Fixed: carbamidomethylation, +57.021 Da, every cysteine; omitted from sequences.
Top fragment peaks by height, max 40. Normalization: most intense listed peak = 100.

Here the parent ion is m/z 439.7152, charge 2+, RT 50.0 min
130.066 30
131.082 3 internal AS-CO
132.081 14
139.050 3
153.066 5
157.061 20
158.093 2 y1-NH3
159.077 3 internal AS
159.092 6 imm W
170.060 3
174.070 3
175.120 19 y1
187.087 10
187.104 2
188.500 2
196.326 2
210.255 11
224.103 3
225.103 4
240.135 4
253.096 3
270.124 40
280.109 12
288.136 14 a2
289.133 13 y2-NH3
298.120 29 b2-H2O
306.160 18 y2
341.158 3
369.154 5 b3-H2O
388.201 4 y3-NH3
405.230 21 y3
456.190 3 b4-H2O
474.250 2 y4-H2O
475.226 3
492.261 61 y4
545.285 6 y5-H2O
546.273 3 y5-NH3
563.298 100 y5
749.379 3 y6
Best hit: EWASVMR - confident
Modifications: none | Share of listed intensity explained: 64% | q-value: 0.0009 | Source protein: Insulin-induced gene 1 protein (INSIG1, O15503) | Position in protein: 160-166 | Taxon: Homo sapiens | Precursor neutral mass: 877.416 Da

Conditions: The sample analysed here came from Homo sapiens. Digestion of the proteins employed trypsin. Measured on LTQ Orbitrap (HCD).